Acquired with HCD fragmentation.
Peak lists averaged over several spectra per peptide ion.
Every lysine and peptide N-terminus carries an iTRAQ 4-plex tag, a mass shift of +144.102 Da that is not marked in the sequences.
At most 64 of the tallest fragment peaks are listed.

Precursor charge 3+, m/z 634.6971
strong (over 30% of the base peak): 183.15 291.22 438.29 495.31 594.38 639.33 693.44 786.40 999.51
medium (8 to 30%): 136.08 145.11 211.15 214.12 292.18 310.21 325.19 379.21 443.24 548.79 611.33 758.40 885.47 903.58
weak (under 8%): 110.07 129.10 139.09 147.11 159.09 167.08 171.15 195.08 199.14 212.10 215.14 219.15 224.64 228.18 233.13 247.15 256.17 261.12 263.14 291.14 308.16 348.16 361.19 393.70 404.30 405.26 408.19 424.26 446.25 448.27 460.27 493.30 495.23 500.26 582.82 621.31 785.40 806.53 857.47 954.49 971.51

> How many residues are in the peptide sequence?
Residue count: 14.

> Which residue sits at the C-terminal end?
Lysine, symbol K.

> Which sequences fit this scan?
FSPYFVNPIVVGFK (near certain, 99%)

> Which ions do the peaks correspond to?
imm Y	136.08
whole tag	145.11
int(VV-CO)	171.15
int(PI-CO)	183.15
int(VV)	199.14
int(PI)	211.15
int(NP)	212.10
int(VN)	214.12
int(FV-CO)	219.15
int(PY-CO)	233.13
int(FV)	247.15
int(VVG)	256.17
int(PY)	261.12
y1	291.22
b1	292.18
int(PIV)	310.21
int(NPI)	325.19
int(SPY)	348.16
int(FVN)	361.19
b2	379.21
int(PYF)	408.19
int(VNPI)	424.26
y2	438.29
a3	448.27
int(SPYF)	495.23
y3	495.31
y4	594.38
a4	611.33
int(PYFVN)	621.31
b4	639.33
y5	693.44
a5	758.40
b5	786.40
y6	806.53
a6	857.47
b6	885.47
y7	903.58
a7	971.51
b7	999.51